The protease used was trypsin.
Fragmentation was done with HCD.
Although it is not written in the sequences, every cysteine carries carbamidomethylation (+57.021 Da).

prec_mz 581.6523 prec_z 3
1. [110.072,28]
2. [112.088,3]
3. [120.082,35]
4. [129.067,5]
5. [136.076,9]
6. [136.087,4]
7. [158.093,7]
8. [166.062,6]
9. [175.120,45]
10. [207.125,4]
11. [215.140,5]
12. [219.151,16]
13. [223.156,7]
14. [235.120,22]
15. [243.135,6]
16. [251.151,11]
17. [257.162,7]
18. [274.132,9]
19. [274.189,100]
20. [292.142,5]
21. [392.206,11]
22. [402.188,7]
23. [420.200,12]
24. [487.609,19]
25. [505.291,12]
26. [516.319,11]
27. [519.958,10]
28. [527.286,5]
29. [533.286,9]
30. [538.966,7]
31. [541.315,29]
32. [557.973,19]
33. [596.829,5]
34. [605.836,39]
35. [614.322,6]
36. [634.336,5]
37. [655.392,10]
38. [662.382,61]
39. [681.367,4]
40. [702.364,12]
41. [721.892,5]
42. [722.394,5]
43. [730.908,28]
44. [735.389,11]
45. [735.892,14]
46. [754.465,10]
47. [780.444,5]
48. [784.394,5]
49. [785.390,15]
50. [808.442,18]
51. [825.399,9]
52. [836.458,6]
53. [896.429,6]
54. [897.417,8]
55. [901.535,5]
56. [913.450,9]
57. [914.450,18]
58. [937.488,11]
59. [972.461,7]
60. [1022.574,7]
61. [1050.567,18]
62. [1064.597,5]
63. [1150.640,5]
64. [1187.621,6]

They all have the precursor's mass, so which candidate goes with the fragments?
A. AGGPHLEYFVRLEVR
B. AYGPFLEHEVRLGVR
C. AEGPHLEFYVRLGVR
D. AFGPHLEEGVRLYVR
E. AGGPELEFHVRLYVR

Final answer: A, AGGPHLEYFVRLEVR.

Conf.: 99%
Fragment annotation: y1+ 175.120 | y2+ 274.189 | y4+ 516.319 | y8++ 541.315 | y9++ 605.836 | y10++ 662.382 | y11++ 730.908 | y12+++ 519.958 | y13+++ 538.966 | y14++ 836.458 | y14+++ 557.973 | b2+ 129.067 | b5+ 420.200 | b6+ 533.286 | b8+ 825.399 | b9+ 972.461 | b11++ 614.322 | b13++ 735.389 | y2-NH3+ 257.162 | y5-NH3+ 655.392 | y6-NH3+ 754.465 | y7-NH3+ 901.535 | y8-NH3+ 1064.597 | y9-H2O++ 596.829 | y11-NH3++ 722.394 | b5-H2O+ 402.188 | a3+ 158.093 | a5+ 392.206 | a6+ 505.291 | int PH-CO 207.125 | int LE-CO 215.140 | int HL-CO 223.156 | int PH 235.120 | int LE 243.135 | int HL 251.151 | int GPH 292.142 | imm(H) 110.072 | imm(R-NH3) 112.088 | imm(F) 120.082 | imm(Y) 136.076 | b13++ isotope 735.892